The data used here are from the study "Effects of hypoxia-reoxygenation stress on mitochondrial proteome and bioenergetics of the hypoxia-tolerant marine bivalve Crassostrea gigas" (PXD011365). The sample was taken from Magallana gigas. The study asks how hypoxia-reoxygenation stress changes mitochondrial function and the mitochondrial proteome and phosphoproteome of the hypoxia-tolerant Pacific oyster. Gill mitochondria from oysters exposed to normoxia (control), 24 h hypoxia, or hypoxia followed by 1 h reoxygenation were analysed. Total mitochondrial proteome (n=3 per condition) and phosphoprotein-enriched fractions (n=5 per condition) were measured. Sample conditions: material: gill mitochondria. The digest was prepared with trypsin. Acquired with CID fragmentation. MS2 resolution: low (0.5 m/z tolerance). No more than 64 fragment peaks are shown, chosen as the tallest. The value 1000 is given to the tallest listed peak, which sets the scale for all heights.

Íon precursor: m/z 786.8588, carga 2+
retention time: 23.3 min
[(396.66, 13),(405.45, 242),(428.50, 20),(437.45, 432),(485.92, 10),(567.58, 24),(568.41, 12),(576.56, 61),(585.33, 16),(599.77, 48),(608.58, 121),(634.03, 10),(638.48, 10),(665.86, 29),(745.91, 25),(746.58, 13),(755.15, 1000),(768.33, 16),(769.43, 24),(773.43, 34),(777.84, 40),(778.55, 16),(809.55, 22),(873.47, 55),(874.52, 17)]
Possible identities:
#1 [Acetyl]-AEDQVDGPGM[Oxidation]SRPR, probability 90%
Chemical formula: C62H101N21O25S
Precursor mass error: +2.1 ppm
Matched intensity: 30%
Bond coverage: 3 of 13
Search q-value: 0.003
Species: Magallana gigas
Neutral mass: 1571.703 Da
Fragment matches:
437.45,y8++
608.58,y11++
873.47,y8
777.84,prec-H2O++
665.86,y12++
874.52,y8 iso1